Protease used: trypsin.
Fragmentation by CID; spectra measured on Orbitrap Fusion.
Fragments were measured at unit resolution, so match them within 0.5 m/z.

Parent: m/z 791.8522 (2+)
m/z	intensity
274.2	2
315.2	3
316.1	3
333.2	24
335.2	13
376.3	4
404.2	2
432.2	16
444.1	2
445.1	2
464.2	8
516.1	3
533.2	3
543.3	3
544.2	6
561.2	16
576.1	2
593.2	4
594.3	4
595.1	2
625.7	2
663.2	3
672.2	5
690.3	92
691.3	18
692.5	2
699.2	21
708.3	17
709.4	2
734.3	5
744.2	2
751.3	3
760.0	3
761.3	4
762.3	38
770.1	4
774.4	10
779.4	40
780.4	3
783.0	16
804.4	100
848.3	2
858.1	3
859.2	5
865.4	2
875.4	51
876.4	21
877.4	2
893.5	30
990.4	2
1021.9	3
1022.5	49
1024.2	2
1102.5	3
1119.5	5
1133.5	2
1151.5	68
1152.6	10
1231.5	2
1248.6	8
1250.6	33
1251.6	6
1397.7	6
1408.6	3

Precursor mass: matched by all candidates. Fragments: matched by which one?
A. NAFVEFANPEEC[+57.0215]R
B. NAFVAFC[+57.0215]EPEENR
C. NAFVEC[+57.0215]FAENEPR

A (NAFVEFANPEEC[+57.0215]R). Matched fragment ions of the b and y series: 24 for A, 10 for B and 12 for C.

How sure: near certain, 99%
Fragment matches:
335.2	y_2+
464.2	y_3+
593.2	y_4+
690.3	y_5+
804.4	y_6+
875.4	y_7+
1022.5	y_8+
1151.5	y_9+
1250.6	y_10+
1397.7	y_11+
699.2	y_11++
333.2	b_3+
432.2	b_4+
561.2	b_5+
708.3	b_6+
779.4	b_7+
893.5	b_8+
990.4	b_9+
1119.5	b_10+
1248.6	b_11+
1408.6	b_12+
672.2	y_5-H2O+
1133.5	y_9-H2O+
315.2	b_3-H2O+
543.3	b_5-H2O+
544.2	b_5-NH3+
761.3	b_7-H2O+
1102.5	b_10-NH3+
1231.5	b_11-NH3+
404.2	a_4+
533.2	a_5+
865.4	a_8+
783.0	p-H2O++
709.4	b_6+ iso1
780.4	b_7+ iso1
1152.6	y_9+ iso1
1251.6	y_10+ iso1